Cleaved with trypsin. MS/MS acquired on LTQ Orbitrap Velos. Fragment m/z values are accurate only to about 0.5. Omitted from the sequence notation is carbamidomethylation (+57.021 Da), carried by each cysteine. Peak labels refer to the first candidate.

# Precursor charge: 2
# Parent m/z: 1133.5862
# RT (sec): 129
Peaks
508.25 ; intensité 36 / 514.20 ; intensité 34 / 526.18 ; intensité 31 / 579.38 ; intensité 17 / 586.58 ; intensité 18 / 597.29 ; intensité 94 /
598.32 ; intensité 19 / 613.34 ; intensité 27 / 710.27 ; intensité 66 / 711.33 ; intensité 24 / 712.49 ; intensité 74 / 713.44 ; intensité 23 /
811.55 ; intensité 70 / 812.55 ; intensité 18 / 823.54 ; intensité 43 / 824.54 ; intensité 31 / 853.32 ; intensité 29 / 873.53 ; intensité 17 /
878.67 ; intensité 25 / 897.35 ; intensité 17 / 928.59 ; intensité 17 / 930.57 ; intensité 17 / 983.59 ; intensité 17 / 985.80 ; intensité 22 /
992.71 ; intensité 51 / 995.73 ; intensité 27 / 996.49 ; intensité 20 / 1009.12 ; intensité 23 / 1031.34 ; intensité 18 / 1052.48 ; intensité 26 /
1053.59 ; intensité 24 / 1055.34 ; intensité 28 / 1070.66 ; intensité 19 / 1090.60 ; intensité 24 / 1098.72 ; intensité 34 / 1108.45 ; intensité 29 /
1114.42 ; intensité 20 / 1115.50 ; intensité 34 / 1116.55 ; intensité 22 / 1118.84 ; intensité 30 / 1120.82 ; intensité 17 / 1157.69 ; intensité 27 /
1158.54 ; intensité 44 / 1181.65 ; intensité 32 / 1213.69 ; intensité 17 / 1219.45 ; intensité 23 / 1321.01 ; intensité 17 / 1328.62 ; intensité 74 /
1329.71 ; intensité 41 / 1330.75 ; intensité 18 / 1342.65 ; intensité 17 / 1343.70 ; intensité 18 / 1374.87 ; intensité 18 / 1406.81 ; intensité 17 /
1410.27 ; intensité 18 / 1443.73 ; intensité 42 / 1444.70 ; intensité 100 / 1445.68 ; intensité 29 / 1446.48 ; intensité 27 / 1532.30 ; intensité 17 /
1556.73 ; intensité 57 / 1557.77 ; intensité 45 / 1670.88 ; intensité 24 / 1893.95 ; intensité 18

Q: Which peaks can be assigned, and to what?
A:
514.20,y4
613.34,y5 +V
712.49,y6 +V
811.55,y7 +V
995.73,y9 +AL
1052.48,y10 +G
1181.65,y11 +E
1328.62,y12 +F
1443.73,y13 +D
1556.73,y14 +I
526.18,b5
597.29,b6 +A
710.27,b7 +L
823.54,b8 +I
1342.65,b13
508.25,b5-H2O
579.38,b6-H2O
598.32,b6 iso1
711.33,b7 iso1
713.44,y6 iso1
812.55,y7 iso1
1329.71,y12 iso1
1557.77,y14 iso1

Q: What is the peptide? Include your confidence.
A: [Gln->pyro-Glu]-QALTEALIDFEGALVVVSHDR (0.99)

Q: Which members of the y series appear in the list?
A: y4, y5, y6, y7, y9, y10, y11, y12, y13 and y14.

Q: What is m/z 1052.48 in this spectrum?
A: The m/z 1052.48 peak is y10, meaning the last 10 residues (GALVVVSHDR), charge 1+.

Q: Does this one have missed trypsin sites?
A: None present.